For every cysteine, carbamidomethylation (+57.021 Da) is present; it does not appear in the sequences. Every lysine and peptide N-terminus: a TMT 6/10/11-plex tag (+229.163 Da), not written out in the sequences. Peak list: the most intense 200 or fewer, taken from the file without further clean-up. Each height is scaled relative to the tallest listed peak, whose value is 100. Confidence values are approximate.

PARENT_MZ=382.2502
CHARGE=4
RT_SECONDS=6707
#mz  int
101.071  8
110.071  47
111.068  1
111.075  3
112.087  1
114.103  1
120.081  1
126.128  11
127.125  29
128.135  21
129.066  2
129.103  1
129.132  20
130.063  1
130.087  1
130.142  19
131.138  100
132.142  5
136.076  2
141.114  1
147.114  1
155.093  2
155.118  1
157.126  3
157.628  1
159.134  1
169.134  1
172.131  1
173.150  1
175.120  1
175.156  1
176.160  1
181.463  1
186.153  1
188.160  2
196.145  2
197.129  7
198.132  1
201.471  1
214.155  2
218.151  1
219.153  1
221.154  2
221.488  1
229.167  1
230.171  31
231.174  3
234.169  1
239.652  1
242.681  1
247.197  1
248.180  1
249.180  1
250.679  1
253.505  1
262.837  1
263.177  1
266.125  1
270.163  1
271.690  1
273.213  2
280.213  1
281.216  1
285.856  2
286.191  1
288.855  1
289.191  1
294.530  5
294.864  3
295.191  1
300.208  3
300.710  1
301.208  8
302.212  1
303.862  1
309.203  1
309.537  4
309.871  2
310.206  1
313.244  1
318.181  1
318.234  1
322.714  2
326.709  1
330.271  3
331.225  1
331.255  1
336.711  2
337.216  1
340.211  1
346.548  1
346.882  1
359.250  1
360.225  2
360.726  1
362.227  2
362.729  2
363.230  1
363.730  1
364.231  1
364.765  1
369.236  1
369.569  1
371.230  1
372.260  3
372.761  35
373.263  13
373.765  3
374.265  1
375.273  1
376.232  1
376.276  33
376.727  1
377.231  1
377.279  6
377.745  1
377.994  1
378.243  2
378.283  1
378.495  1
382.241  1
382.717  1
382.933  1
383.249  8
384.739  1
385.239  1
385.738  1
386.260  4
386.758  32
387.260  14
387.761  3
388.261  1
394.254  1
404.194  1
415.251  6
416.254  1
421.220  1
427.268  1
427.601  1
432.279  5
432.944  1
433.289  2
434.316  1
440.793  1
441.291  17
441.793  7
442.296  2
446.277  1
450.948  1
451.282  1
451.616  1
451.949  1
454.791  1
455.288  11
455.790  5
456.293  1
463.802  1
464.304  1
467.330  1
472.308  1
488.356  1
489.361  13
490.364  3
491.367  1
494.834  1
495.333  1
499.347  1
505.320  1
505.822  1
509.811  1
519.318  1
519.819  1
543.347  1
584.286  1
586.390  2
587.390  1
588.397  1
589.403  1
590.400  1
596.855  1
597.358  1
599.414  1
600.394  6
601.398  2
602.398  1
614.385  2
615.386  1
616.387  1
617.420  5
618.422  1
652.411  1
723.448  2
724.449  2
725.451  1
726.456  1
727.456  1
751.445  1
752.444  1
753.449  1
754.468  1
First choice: ANKHQIK
Confidence in the match: very strong
Molecular formula: C60[13C]12H123N16[15N]3O16 | Theoretical neutral mass: 1524.9709 Da | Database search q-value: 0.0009 | Taxon: Mus musculus | Observed mass: 1524.972 Da
Ions assigned: {"376.276": "y1", "489.361": "y2", "617.420": "y3", "377.745": "y4²⁺", "301.208": "b1", "415.251": "b2", "386.758": "b3²⁺", "455.288": "b4²⁺", "303.862": "b4³⁺", "519.318": "b5²⁺", "346.548": "b5³⁺", "359.250": "y1-NH3", "600.394": "y3-NH3", "378.243": "b3-NH3²⁺", "273.213": "a1", "377.994": "precursor-NH3⁴⁺", "266.125": "int. HQ", "472.308": "int. NK", "101.071": "imm Q", "110.071": "imm H", "230.171": "intact tag", "126.128": "reporter", "127.125": "reporter", "128.135": "reporter", "129.132": "reporter", "130.142": "reporter", "131.138": "reporter", "111.075": "imm H isotope", "132.142": "reporter isotope", "231.174": "intact tag isotope", "302.212": "b1 isotope", "346.882": "b5³⁺ isotope", "377.279": "y1 isotope", "387.260": "b3²⁺ isotope", "387.761": "b3²⁺ 2nd isotope", "388.261": "b3²⁺ 3rd isotope", "416.254": "b2 isotope", "455.790": "b4²⁺ isotope", "456.293": "b4²⁺ 2nd isotope", "490.364": "y2 isotope", "491.367": "y2 2nd isotope", "519.819": "b5²⁺ isotope", "601.398": "y3-NH3 isotope", "602.398": "y3-NH3 2nd isotope", "618.422": "y3 isotope"}

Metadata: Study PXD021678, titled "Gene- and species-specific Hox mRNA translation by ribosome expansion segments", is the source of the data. The sample was sourced from Mus musculus. The sample: strain: C3H/10T1/2; material: cell lysate; extract: 4xS1m aptamer RNA pulldown, RNase A eluate. Peptides were produced with trypsin as the protease. Instrument and fragmentation method: LTQ Orbitrap Elite, HCD.